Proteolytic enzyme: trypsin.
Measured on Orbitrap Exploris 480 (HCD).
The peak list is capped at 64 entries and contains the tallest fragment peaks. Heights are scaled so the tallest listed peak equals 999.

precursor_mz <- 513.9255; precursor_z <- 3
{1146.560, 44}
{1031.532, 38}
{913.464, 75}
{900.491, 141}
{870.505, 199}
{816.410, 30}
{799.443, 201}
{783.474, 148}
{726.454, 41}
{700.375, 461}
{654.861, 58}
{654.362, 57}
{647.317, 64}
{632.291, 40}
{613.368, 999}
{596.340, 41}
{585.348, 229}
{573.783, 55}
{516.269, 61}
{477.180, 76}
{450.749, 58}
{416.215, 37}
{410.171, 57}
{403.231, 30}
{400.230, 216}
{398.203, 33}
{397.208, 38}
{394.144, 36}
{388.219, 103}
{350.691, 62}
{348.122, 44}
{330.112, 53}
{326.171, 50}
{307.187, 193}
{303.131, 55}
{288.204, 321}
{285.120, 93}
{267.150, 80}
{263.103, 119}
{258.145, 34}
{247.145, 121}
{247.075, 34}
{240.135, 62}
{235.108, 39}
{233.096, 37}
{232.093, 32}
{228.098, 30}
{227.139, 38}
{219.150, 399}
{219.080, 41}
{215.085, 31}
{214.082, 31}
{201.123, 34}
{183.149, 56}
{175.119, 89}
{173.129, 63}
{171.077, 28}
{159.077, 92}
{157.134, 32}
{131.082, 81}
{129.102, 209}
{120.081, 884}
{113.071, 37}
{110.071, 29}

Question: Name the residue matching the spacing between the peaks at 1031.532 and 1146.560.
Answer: A gap of 115.028 fits aspartate (D), residue mass 115.027.

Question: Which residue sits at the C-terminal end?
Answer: That is arginine (R).

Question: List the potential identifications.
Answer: VFFDMTVDGKPAGR
Probability correct: 0.99
Also possible: none close

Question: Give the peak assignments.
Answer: 175.119 [y1], 400.230 [y4], 585.348 [y6], 700.375 [y7], 350.691 [y7(2+)], 799.443 [y8], 900.491 [y9], 450.749 [y9(2+)], 1031.532 [y10], 516.269 [y10(2+)], 1146.560 [y11], 573.783 [y11(2+)], 647.317 [y12(2+)], 247.145 [b2], 219.150 [a2], 173.129 [internal-TV-CO], 201.123 [internal-TV], 215.085 [internal-MT-H2O], 219.080 [internal-DM-CO], 233.096 [internal-MT], 235.108 [internal-FD-CO], 247.075 [internal-DM], 263.103 [internal-FD], 330.112 [internal-DMT-H2O], 348.122 [internal-DMT], 394.144 [internal-FDM], 398.203 [internal-DGKP], 410.171 [internal-FFD], 120.081 [imm(F)]

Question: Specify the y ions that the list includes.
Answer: y1, y4, y6, y7, y8, y9, y10, y11 and y12.

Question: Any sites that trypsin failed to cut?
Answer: There are none.

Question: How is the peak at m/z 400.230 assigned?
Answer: m/z 400.230 represents y4, namely the last 4 residues (PAGR), charge 1+.

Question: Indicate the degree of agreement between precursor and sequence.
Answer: A theoretical m/z of 513.9257 puts the error at -0.3 ppm.